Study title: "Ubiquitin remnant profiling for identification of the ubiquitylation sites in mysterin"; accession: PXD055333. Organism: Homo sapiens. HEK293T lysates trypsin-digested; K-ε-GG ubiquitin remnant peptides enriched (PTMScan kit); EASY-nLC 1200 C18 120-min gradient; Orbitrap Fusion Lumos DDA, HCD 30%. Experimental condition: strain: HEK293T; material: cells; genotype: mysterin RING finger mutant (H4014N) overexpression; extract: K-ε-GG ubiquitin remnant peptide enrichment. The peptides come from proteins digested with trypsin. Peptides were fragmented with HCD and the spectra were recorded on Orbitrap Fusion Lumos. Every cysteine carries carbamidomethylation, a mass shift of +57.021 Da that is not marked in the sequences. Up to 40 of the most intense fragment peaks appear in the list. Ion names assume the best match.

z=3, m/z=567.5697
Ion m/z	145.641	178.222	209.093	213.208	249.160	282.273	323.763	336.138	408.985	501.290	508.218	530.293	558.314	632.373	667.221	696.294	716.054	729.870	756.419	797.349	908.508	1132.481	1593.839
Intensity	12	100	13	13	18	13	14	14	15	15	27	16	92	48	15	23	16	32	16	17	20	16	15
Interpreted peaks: 508.218 [y4] | 696.294 [y6 +TS] | 797.349 [y7 +T]
Interpretation: CHGCFK(gg)TTSDMSR
Confidence: 90%
Other contenders: none close
Monoisotopic mass: 1699.6865 Da | Backbone bonds with an ion: 3 of 12 | Source protein: RNA-binding protein NOB1 (NOB1, Q9ULX3) | Location: 270-282 | Organism: Homo sapiens | Measured neutral mass: 1699.687 Da | Stretches of unproven order: C1-K6, T8-S9, D10-R13